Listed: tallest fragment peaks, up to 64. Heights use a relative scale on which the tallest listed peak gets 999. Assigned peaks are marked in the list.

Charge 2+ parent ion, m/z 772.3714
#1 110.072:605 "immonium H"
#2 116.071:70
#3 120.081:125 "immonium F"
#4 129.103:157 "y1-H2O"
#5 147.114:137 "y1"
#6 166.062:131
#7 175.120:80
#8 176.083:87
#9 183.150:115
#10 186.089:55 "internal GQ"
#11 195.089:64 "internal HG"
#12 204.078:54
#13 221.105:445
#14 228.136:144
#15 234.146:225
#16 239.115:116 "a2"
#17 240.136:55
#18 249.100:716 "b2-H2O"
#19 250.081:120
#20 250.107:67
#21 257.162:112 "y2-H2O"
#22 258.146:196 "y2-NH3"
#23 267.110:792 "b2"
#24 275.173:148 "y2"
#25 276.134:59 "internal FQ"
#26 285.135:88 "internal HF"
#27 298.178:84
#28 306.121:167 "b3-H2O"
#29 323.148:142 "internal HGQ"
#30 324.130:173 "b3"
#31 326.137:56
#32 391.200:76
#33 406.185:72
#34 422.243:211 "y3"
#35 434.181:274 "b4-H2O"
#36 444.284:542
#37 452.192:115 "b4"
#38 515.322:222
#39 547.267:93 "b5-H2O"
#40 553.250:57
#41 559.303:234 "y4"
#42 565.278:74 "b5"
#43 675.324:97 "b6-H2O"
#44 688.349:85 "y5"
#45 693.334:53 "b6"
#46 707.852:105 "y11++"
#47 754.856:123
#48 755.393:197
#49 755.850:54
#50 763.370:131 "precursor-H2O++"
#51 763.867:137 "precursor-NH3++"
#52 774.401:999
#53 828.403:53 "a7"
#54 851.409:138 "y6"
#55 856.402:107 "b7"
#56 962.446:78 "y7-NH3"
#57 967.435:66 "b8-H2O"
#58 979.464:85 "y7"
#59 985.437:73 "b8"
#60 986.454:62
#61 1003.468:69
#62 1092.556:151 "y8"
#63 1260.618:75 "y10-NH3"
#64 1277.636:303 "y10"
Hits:
#1 EHGQLQYEHFQK (prob. 99%)
Mods: none; Monoisotopic mass: 1542.7215 Da; Matched intensity: 61%; Cleavages seen: 11 of 11; Source protein: Mitochondrial import inner membrane translocase subunit TIM50 (TIM50, Q59W44)

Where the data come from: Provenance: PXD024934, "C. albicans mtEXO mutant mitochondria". The sample originates from Candida albicans. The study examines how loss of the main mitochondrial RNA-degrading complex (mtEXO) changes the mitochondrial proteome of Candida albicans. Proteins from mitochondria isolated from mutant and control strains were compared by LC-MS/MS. Enzyme: trypsin. Spectra from LTQ Orbitrap Elite, fragmentation method HCD.